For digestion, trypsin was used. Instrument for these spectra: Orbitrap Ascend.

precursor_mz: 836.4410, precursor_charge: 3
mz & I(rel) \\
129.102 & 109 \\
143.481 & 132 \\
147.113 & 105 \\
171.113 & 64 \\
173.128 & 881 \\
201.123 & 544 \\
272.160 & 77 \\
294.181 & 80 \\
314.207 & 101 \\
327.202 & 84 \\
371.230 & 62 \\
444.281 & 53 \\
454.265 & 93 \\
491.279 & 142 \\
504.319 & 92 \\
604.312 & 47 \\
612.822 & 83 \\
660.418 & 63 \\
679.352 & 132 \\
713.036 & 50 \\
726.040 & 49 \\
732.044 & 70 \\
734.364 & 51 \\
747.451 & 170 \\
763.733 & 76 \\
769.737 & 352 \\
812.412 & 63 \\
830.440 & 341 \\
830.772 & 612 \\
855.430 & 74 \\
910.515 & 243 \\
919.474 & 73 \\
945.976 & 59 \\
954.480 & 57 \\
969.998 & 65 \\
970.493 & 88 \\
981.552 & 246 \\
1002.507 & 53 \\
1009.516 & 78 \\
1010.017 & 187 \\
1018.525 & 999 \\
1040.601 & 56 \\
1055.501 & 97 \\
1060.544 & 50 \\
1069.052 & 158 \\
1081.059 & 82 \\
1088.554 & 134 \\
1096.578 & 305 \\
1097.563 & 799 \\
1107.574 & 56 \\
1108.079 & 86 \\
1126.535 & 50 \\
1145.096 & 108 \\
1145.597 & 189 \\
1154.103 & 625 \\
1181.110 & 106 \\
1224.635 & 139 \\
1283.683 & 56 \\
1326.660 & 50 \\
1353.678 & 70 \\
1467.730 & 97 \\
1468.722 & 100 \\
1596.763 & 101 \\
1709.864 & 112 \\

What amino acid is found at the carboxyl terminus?
K (lysine).

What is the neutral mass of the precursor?
The neutral mass is 2506.301 Da, from (m/z − 1.00728) × 3.

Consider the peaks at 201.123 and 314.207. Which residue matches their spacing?
Taking the difference yields 113.084, in agreement with leucine or isoleucine (L/I), residue mass 113.084.

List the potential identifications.
SILGTPTKLENEQDAYSRPLFK
Confidence in the match: very strong
Could also be: none in contention

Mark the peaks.
y1	147.113
y2	294.181
y4	504.319
y5	660.418
y6	747.451
y7	910.515
y8	981.552
y8 2+	491.279
y9	1096.578
y10	1224.635
y10 2+	612.822
y11	1353.678
y12	1467.730
y12 2+	734.364
y13	1596.763
y14 2+	855.430
y15 2+	919.474
y16 2+	969.998
y17 2+	1018.525
y18 2+	1069.052
y19 2+	1097.563
y19 3+	732.044
y20 2+	1154.103
y20 3+	769.737
b2	201.123
b3	314.207
b4	371.230
b10	1040.601
b12	1283.683
b18 2+	1002.507
b20 2+	1107.574
b21 2+	1181.110
y1-H2O	129.102
y10-NH3 2+	604.312
y17-H2O 2+	1009.516
y17-NH3 2+	1010.017
y18-NH3 2+	1060.544
y19-H2O 2+	1088.554
y20-H2O 2+	1145.096
y20-NH3 2+	1145.597
b5-H2O	454.265
a2	173.128
prec-H2O 3+	830.440
prec-NH3 3+	830.772
internal LG	171.113
internal LGT	272.160
internal PTK	327.202
y16 2+ iso1	970.493
b20 2+ iso1	1108.079
y12 iso1	1468.722